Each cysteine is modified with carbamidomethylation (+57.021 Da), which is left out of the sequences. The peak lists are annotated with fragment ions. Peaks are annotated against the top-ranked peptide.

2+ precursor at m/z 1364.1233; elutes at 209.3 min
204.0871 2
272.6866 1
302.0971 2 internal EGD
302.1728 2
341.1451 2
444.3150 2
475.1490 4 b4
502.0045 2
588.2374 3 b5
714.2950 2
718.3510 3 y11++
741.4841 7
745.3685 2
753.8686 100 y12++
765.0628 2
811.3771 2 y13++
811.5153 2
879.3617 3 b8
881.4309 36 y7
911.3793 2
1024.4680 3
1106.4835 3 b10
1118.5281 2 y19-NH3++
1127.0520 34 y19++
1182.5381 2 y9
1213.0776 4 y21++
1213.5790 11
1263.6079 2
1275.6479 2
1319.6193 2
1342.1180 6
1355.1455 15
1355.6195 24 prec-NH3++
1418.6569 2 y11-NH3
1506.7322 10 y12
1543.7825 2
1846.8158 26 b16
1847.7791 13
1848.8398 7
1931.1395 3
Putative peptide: [+42.0106]-MEGDLSGFNIDAPRWDQCTFLGR (fairly high)
Mods: acetylation on the N-terminus; Molecular formula: C118H175N33O38S2; Theoretical neutral mass: 2726.2217 Da; Precursor error: +3.8 ppm; Matched intensity: 73%; Cleavages seen: 9 of 22; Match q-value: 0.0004; Neutral mass: 2726.232 Da; Residues whose order the peaks leave open: M1-E2, G3-D4, S6-F8, N9-I10, P13-R14, W15-D16, Q17-R23

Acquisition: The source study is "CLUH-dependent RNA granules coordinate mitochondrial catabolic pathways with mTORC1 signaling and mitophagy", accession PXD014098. The biological material was derived from Mus musculus. Conditions of this sample: material: primary hepatocytes; genotype: liver-specific Cluh knockout. Protease for the digest: trypsin. Acquisition: HCD on Q Exactive.